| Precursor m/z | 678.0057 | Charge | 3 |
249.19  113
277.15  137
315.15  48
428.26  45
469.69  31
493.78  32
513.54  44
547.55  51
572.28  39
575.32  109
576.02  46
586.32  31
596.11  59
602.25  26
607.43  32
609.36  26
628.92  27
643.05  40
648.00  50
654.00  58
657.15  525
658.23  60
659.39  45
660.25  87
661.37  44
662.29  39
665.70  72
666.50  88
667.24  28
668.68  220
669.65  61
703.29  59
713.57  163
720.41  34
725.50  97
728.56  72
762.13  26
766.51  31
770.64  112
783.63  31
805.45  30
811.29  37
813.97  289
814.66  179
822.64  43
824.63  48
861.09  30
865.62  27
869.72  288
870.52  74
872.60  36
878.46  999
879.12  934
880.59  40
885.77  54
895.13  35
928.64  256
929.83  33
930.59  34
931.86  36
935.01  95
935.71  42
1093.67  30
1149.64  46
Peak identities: 1149.64 y10 | 575.32 y10^2 | 657.15 y11^2 +Y | 713.57 y12^2 +I | 770.64 y13^2 +N | 813.97 y14^2 +S | 878.46 y15^2 +E | 277.15 b2 +YL | 607.43 b5 +ESN | 895.13 b15^2 | 869.72 y15-H2O^2 | 703.29 b6-NH3 | 249.19 a2
First choice: YLESNIYPDLSEHNIPK, probability 99%
Modifications: none | Theoretical neutral mass: 2030.9949 Da | Precursor error: +0.2 ppm | Intensity explained: 44% | Cleavages seen: 7 of 16 | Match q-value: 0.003 | Precursor neutral mass: 2030.995 Da | Order taken from the database: Y1-L2, P8-I15, P16-K17

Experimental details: The study covers Bathymodiolus thermophilus and Bathymodiolus azoricus. Recorded for this sample: material: gill tissue. The proteins had been digested by trypsin. Fragment m/z values are accurate only to about 0.5.